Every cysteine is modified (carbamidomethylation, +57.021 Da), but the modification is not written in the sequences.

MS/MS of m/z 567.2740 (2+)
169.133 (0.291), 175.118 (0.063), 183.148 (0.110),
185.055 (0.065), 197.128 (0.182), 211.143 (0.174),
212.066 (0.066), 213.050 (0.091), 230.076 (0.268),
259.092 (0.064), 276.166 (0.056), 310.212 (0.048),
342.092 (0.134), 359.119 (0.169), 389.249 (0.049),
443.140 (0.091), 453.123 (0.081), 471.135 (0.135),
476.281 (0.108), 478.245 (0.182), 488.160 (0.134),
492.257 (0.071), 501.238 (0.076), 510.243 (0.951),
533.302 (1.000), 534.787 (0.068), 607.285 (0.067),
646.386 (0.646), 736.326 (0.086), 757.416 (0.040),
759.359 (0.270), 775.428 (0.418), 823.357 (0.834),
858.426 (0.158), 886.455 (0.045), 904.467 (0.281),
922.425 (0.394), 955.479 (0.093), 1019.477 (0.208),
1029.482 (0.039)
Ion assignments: 533.302 (y5), 646.386 (y6), 775.428 (y7), 904.467 (y8), 230.076 (b2), 359.119 (b3), 471.135 (b4-NH3), 488.160 (b4), 342.092 (b3-NH3), 476.281 (y4), 213.050 (b2-NH3), 212.066 (b2-H2O), 259.092 (int(EE)), 175.118 (y1), 276.166 (y2), 389.249 (y3), 886.455 (y8-H2O), 757.416 (y7-H2O)
Best hit: DNEEIGSLTR
P(correct): 0.99
Mods: none
Monoisotopic mass: 1132.5360 Da
Intensity explained: 45%
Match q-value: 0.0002
Organism: Saccharomyces cerevisiae
Specificity: one end was not made by the enzyme
Order not shown by the fragments: D1-N2

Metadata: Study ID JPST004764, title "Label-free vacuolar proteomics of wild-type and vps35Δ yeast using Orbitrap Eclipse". Organism of origin: Saccharomyces cerevisiae. Proteins were subjected to digestion with trypsin. Fragmentation was carried out by HCD, with Orbitrap Eclipse as the instrument.